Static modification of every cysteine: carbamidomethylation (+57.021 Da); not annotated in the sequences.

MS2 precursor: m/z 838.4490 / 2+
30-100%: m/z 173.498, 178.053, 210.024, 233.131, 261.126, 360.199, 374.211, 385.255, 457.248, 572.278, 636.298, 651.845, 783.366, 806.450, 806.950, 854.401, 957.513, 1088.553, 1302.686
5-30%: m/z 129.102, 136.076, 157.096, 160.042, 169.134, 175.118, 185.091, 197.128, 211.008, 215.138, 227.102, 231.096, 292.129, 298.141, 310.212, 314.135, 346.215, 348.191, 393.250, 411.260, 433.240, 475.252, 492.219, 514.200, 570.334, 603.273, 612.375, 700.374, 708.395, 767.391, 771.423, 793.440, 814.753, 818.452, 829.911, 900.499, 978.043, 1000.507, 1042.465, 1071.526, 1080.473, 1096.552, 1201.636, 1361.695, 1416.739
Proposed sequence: M(+15.99)LITIMGTVKPN(+0.98)ANR 0.98
Mods: oxidation on M1 and deamidation on N12
Monoisotopic mass: 1674.8797 Da
Error: +2.2 ppm
Bond coverage: 10 of 14
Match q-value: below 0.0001
Protein: Galectin-3 (Lgals3, P16110)
Species: Mus musculus
Observed mass: 1674.883 Da
Order not shown by the fragments: M1-L2, T8-V9, P11-N12, A13-N14
Matched peaks:
175.118 y1
197.128 b2-CH4SO
215.138 int(IT)
233.131 a2
261.126 b2
310.212 b3-CH4SO
346.215 a3
360.199 y3
374.211 b3
411.260 b4-CH4SO
457.248 b4-H2O
475.252 b4
570.334 b5-H2O
572.278 y5
651.845 y12++
700.374 y6
708.395 y13++
806.450 p-CH4SO++
806.950 p-CH4SO++ 13C
900.499 y8
957.513 y9
1071.526 y10-NH3
1088.553 y10
1201.636 y11
1302.686 y12

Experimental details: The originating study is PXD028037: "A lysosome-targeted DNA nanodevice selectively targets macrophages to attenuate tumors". Sample from Mus musculus. The digest was prepared with trypsin. The measurements used Orbitrap Fusion Lumos as the mass spectrometer and HCD for fragmentation.